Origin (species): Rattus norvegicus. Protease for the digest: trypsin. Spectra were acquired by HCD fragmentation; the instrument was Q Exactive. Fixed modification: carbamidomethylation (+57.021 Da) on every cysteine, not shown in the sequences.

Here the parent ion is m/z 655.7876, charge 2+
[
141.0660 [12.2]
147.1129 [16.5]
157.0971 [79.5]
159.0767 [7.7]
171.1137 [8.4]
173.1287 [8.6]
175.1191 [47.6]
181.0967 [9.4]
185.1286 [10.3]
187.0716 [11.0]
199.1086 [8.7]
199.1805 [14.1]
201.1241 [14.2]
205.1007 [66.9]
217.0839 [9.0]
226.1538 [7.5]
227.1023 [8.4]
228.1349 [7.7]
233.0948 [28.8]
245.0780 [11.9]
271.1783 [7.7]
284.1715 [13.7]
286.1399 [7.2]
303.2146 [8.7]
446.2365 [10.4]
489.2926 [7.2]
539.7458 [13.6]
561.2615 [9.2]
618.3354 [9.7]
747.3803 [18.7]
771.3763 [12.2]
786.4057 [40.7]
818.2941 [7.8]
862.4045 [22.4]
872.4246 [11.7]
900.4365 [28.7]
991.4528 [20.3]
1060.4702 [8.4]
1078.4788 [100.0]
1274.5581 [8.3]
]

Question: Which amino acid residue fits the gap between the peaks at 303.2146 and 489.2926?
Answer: A difference of 186.0780 is observed; it matches tryptophan (W), residue mass 186.0793.

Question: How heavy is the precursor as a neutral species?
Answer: By the relation M = (m/z − 1.00728) × 2, M is 1309.561 Da.

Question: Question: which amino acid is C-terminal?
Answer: R, that is, arginine.

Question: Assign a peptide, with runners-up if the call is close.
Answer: TMSEDEEWKR (99%)

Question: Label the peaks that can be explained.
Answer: 175.1191 = y1 | 205.1007 = a2 | 217.0839 = SE internal | 233.0948 = b2 | 245.0780 = ED internal | 303.2146 = y2 | 489.2926 = y3 | 539.7458 = y8 2+ | 618.3354 = y4 | 747.3803 = y5 | 862.4045 = y6 | 991.4528 = y7 | 1060.4702 = y8-H2O | 1078.4788 = y8

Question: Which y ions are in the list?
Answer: y1, y2, y3, y4, y5, y6, y7 and y8.